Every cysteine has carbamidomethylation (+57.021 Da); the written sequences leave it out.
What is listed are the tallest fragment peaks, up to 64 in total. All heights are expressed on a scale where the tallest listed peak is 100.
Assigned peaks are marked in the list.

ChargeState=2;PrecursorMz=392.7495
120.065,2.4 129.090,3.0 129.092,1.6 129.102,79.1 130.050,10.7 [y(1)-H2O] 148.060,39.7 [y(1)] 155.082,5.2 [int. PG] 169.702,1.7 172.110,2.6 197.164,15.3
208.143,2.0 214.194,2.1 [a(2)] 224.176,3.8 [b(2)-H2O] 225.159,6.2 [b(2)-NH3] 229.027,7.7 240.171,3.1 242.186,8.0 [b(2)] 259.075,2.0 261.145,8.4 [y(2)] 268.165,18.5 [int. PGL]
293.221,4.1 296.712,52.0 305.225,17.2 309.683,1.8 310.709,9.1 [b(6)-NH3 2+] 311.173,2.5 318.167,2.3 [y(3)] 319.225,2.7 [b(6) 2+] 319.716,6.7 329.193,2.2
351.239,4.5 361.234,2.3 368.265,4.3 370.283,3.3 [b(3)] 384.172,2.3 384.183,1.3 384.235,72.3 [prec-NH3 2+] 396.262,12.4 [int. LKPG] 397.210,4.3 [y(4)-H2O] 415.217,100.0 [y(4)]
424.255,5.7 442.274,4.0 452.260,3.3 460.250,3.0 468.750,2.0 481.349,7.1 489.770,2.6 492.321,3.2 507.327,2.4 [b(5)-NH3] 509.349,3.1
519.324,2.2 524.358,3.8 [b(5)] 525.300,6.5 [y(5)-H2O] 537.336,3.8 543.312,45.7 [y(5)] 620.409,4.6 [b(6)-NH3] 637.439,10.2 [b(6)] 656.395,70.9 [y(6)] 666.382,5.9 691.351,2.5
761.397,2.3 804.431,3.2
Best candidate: KLKPGLE
Probability: 0.99
Alternative assignments: none in contention
PTMs: none
Formula: C36H65N9O10
Calculated mass: 783.4854 Da
Precursor mass error: -1.3 ppm
Explained intensity: 62%
Backbone bonds with an ion: 6 of 6
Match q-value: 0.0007
Protein: 2',3'-cyclic-nucleotide 3'-phosphodiesterase (CNP, P09543)
Species: Homo sapiens
Measured neutral mass: 783.484 Da

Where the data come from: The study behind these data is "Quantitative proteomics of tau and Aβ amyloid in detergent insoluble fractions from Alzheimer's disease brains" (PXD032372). Source species: Homo sapiens. Sample conditions: material: frontal cortex; clinical group: Alzheimer's disease. Enzyme: Lys-N. Instrument: Orbitrap Eclipse, HCD.